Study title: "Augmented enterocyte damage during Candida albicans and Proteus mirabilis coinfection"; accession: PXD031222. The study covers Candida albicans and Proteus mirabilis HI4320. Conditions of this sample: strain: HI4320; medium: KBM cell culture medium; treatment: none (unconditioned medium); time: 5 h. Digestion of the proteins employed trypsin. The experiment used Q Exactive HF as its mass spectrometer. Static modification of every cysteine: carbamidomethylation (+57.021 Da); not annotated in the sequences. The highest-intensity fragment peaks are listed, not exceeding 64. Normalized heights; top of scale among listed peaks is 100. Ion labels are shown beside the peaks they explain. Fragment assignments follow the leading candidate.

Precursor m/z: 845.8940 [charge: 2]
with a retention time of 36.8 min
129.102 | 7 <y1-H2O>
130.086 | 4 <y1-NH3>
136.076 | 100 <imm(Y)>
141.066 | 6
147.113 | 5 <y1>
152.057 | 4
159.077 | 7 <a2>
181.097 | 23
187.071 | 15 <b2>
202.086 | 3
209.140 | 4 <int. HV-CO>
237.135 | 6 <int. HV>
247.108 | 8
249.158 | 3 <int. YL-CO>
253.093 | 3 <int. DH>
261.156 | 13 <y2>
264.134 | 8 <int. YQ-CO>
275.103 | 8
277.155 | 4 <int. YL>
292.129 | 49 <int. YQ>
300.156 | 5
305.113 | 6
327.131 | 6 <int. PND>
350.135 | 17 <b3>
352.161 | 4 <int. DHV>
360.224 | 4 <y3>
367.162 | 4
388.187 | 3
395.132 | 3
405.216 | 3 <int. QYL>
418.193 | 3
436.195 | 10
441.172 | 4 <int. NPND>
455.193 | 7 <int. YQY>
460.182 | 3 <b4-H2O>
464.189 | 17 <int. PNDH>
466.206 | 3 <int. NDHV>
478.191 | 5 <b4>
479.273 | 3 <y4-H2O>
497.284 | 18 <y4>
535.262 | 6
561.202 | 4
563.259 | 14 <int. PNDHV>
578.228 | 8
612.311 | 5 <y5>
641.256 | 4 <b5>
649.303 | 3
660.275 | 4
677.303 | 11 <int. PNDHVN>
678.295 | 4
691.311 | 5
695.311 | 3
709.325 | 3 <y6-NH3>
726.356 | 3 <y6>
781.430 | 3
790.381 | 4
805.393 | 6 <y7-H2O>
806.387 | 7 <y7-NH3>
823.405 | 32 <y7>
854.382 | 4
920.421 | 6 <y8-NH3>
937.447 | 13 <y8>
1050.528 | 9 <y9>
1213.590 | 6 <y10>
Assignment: GEYQYLNPNDHVNK
Assignment confidence: 99%
Modifications: none
Elemental formula: C74H107N21O25
Monoisotopic mass: 1689.7747 Da
Mass error: -0.7 ppm
Explained intensity: 77%
Observed mass: 1689.773 Da
Stretches of unproven order: G1-E2